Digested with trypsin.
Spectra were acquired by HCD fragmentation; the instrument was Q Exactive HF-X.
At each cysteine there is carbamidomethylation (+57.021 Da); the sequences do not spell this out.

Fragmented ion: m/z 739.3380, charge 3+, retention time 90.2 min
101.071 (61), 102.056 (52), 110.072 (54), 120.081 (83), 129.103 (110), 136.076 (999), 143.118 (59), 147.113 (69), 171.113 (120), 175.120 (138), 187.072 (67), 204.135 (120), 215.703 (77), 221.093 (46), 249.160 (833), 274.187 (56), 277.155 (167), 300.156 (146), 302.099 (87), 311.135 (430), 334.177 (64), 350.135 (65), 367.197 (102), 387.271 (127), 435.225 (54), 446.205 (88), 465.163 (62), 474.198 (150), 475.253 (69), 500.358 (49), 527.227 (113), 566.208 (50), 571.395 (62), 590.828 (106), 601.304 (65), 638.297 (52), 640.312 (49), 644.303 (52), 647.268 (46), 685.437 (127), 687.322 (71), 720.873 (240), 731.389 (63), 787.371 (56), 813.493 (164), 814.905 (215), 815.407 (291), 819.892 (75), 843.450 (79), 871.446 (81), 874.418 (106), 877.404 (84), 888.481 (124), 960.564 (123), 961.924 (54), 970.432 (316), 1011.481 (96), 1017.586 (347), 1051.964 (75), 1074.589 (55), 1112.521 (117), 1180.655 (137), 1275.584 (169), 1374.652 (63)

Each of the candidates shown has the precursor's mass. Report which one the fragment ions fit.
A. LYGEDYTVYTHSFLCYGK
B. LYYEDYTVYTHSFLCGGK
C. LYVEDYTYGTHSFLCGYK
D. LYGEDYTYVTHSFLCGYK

Answer A: LYGEDYTVYTHSFLCYGK.

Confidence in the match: high
Matched peaks: 147.113 y1, 204.135 y2, 367.197 y3, 527.227 y4, 640.312 y5, 874.418 y7, 1011.481 y8, 1112.521 y9, 1275.584 y10, 638.297 y10²⁺, 1374.652 y11, 819.892 y13²⁺, 877.404 y14²⁺, 970.432 y16²⁺, 1051.964 y17²⁺, 277.155 b2, 334.177 b3, 129.103 y1-H2O, 961.924 y16-NH3²⁺, 249.160 a2, 187.072 int(GE), 221.093 int(YG), 302.099 int(GED), 350.135 int(YGE), 465.163 int(YGED), 102.056 imm. E, 110.072 imm. H, 120.081 imm. F, 136.076 imm. Y